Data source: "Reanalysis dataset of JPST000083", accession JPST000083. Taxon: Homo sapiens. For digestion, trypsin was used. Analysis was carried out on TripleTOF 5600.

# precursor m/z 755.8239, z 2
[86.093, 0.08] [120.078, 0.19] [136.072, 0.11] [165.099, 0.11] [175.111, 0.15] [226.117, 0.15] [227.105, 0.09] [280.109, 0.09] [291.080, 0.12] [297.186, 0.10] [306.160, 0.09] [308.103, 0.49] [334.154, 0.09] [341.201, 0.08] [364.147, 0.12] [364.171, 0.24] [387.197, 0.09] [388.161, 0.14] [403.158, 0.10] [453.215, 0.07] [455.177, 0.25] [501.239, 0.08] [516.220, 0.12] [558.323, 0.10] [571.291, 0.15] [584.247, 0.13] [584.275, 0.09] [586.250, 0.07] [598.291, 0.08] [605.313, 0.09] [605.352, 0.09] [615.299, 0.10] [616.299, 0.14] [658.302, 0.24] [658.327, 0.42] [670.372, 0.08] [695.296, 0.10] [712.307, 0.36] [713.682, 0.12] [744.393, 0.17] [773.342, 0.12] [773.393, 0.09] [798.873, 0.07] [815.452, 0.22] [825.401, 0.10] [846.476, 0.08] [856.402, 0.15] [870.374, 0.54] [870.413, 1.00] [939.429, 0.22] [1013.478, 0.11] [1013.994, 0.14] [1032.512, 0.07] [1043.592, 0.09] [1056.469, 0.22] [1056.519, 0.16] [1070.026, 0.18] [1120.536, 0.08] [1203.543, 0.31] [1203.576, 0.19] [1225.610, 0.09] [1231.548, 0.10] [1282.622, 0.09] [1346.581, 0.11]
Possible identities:
1. FC(+57.02)FWPDSPSPDR | 0.99
Mods: carbamidomethylation on C2 | Chemical formula: C69H91N17O20S | Precursor mass error: -1.0 ppm | Bond coverage: 6 of 11 | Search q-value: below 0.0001 | Taxon: Homo sapiens | Measured neutral mass: 1509.633 Da | Residues whose order the peaks leave open: F1-C2, W4-P5, P8-S9, P10-R12
Explained peaks:
immonium F 120.078
a2 280.109
b2 308.103
y3 387.197
b3 455.177
y5 571.291
y6 658.327
y7 773.342
y9 1056.469
y10 1203.543